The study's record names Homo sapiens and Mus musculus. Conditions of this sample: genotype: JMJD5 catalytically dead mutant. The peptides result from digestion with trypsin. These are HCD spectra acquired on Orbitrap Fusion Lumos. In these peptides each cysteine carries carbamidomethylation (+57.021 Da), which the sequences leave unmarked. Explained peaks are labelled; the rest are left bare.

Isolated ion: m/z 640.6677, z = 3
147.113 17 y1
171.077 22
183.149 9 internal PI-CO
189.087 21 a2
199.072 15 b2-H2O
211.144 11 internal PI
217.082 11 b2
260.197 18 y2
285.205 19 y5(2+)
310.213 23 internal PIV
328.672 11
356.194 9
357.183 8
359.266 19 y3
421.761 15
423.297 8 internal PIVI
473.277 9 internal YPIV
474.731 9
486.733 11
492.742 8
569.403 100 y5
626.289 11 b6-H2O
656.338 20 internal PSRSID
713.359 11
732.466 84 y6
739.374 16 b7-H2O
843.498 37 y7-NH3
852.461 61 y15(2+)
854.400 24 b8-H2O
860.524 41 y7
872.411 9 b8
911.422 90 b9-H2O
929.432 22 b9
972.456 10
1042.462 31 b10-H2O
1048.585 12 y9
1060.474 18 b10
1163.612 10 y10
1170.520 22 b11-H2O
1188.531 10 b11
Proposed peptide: ESPSRSIDGMQYPIVIK (99%)
Chemical formula: C84H138N22O27S | Calculated monoisotopic mass: 1918.9822 Da | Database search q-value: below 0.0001 | Protein match: L-2-hydroxyglutarate dehydrogenase, mitochondrial (L2HGDH, Q9H9P8) | Order not shown by the fragments: E1-S2, P3-I7, P13-I14